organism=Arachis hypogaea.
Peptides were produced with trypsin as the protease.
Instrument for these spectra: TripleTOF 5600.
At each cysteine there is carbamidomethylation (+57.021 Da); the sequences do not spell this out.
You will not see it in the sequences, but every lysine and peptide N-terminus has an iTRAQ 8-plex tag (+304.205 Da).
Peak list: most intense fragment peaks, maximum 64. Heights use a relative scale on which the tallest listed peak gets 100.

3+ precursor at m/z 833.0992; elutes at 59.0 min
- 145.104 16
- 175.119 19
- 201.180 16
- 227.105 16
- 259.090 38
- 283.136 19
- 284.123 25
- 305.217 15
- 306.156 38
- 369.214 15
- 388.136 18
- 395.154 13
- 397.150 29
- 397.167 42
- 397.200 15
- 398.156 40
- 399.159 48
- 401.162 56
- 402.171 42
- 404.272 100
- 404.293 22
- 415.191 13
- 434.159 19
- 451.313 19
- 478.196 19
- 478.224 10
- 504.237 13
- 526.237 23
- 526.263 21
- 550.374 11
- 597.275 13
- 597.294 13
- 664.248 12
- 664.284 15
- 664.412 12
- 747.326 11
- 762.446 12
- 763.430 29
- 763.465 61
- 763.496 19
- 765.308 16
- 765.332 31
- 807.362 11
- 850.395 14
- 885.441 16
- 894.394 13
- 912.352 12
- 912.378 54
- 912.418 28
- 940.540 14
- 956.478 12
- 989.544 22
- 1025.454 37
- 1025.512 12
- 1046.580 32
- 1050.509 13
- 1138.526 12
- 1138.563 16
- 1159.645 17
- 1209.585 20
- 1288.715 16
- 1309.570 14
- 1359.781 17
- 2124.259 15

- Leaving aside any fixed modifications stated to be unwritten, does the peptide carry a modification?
  No, there is none to report.

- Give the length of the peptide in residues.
  A total of 20 residues.

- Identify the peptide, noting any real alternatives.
  VPYVPEGLEAIIFTADGDMR, almost certain

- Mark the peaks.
  y_1: 175.12
PEG internal: 284.12
y_2: 306.16
b_1: 404.27
y_4: 478.20
y_9-H2O++: 504.24
y_6: 664.28
b_4: 763.47
y_7: 765.31
y_8-H2O: 894.39
y_8: 912.38
b_6: 989.54
y_9: 1025.45
b_7: 1046.58
y_10: 1138.56
b_8: 1159.65
y_11: 1209.59
b_9: 1288.72

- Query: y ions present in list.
  y1, y2, y4, y6, y7, y8, y9, y10 and y11.

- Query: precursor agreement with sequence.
  Error -4.8 ppm vs. calculated m/z 833.1032.

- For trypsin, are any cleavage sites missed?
  Zero missed sites.